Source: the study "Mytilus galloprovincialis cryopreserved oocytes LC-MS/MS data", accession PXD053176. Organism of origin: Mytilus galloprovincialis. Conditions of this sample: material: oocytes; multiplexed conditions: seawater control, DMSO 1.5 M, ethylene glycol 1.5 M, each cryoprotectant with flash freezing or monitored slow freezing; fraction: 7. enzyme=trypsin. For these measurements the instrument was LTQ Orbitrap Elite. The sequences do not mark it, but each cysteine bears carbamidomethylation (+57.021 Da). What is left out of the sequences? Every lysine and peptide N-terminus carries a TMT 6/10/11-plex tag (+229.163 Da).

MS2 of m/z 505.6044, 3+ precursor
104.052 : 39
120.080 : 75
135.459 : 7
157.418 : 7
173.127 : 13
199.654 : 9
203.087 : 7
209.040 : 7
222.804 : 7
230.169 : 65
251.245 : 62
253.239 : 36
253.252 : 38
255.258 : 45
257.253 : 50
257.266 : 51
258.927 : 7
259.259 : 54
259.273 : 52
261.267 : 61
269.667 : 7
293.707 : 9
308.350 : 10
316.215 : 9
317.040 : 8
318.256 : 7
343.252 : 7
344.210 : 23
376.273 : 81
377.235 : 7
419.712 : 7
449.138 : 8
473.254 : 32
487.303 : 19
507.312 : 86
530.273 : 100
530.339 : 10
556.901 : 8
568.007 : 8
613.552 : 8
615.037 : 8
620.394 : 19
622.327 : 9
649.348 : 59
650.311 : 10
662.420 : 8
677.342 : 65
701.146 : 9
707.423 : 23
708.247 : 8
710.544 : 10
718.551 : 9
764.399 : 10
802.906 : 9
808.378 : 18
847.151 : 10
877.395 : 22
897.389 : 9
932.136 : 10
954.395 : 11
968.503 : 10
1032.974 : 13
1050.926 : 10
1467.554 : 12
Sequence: NEGFMSLMK
Conf.: 99%
Could also be: none in contention
Elemental formula: C61[13C]8H113N13[15N]2O18S2
Share of listed intensity explained: 48%
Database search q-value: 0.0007
Species: Mytilus galloprovincialis
Observed mass: 1513.791 Da
Fragment annotation: 530.273 = b3, 507.312 = y2, 376.273 = y1, 120.080 = imm(F), 677.342 = b4, 230.169 = tag ion, 649.348 = a4, 104.052 = imm(M), 473.254 = b2, 344.210 = b1, 707.423 = y4, 877.395 = b6-H2O, 620.394 = y3, 808.378 = b5, 968.503 = y6-NH3, 316.215 = a1